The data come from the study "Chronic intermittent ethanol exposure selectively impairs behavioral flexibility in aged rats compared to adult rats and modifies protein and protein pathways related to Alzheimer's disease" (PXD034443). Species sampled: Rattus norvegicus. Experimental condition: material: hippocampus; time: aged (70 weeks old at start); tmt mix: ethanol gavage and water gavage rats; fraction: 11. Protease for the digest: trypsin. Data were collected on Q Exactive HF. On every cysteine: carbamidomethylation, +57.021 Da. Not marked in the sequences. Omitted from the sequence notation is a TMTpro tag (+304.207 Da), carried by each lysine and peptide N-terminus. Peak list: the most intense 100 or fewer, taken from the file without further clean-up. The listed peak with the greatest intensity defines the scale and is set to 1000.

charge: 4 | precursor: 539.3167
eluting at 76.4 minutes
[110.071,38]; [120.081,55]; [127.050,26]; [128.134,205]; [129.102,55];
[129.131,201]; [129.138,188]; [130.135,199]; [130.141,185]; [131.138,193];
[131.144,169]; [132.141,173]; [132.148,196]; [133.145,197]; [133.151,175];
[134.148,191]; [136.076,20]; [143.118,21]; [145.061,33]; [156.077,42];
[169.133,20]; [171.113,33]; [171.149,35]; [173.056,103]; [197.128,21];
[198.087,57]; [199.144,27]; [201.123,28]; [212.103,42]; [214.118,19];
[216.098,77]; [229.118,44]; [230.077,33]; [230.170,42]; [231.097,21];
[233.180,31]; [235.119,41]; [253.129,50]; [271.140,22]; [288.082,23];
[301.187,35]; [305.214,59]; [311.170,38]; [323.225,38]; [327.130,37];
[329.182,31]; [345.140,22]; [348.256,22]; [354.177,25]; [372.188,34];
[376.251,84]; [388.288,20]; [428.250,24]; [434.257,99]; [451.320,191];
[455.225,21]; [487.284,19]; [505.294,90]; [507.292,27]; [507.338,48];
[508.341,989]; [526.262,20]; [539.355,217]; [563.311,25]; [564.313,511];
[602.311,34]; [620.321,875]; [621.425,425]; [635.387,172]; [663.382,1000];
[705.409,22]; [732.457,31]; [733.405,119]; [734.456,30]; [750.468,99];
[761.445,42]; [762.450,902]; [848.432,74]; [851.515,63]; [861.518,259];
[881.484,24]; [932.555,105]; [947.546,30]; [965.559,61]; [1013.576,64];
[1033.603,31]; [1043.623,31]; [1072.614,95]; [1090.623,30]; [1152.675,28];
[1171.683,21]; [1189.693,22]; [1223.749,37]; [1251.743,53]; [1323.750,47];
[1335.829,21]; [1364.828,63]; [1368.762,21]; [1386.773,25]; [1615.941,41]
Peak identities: 663.382: b4+; 508.341: y2+; 762.450: b5+; 564.313: b3+; 621.425: y3+; 861.518: b6+; 128.134: tag reporter; 129.131: tag reporter; 130.135: tag reporter; 133.145: tag reporter; 132.148: tag reporter; 131.138: tag reporter; 134.148: tag reporter; 451.320: y1+; 129.138: tag reporter; 130.141: tag reporter; 133.151: tag reporter; 132.141: tag reporter; 635.387: a4+; 131.144: tag reporter; 932.555: b7+; 750.468: y4+; 1072.614: b9-H2O+; 376.251: b1+; 216.098: int(NT); 851.515: y5+; 965.559: y6+; 305.214: tag ion; 198.087: int(NT-H2O); 327.130: int(NTE-H2O); 171.149: int(VV-CO); 372.188: int(TGVN); 171.113: int(VA); 1033.603: b8+; 329.182: int(VATG); 732.457: y4-H2O+; 1090.623: b9+; 947.546: y6-H2O+; 734.456: a5+; 199.144: int(VV); 507.292: b2+; 1386.773: b12-H2O+; 881.484: y15-NH3++; 271.140: int(GVN); 345.140: int(NTE); 348.256: a1+; 1189.693: b10+; 1171.683: b10-H2O+; 231.097: int(TE); 143.118: int(VA-CO); 214.118: int(VN)
Suggested sequence: AMGVVVATGVNTEIGK
Probability correct: 99%
Modified residues: only the fixed ones | Monoisotopic mass: 2153.2375 Da | Bonds covered: 15 of 15 | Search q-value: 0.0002 | Measured neutral mass: 2153.238 Da | Order not shown by the fragments: none